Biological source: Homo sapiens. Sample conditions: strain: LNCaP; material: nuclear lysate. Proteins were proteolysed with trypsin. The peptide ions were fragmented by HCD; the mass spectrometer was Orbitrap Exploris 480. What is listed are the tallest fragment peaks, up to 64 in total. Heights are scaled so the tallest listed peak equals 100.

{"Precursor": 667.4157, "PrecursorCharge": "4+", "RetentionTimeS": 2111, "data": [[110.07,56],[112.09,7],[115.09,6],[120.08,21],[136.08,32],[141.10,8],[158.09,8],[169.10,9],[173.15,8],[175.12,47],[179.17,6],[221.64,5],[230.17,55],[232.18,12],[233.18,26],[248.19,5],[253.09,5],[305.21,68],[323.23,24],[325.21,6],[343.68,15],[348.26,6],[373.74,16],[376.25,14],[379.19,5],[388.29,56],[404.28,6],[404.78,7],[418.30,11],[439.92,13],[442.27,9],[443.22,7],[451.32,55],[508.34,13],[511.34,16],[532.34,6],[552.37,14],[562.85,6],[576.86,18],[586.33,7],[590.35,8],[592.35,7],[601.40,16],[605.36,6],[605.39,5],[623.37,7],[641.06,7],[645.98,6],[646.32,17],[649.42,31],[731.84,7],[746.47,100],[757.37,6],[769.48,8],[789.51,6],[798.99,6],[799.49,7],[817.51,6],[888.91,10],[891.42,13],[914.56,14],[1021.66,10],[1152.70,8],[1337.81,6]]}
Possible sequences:
* (tmtpro)-AK(tmtpro)VNMPAK(tmtpro)PAPPTK(tmtpro) (0.99)
Modifications: a TMTpro tag on the N-terminus, a TMTpro tag on K2, a TMTpro tag on K8 and a TMTpro tag on K14
Chemical formula: C97[13C]28H212N22[15N]8O29S
Theoretical neutral mass: 2665.6459 Da
Share of listed intensity explained: 41%
Cleavages seen: 10 of 13
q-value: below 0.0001
Organism: Homo sapiens
Residues the ladder does not order: V3-N4, P6-K8
Peaks accounted for:
305.21  tag ion
325.21  y(3)++
348.26  a(1)
373.74  y(4)++
376.25  b(1)
404.78  b(2)++
451.32  y(1)
511.34  b(4)++
552.37  y(2)
576.86  b(5)++
601.40  internal PAK(tmtpro)
641.06  b(10)+++
649.42  y(3)
746.47  y(4)
769.48  internal PAK(tmtpro)PA
817.51  y(5)
914.56  y(6)
1021.66  b(4)
1152.70  b(5)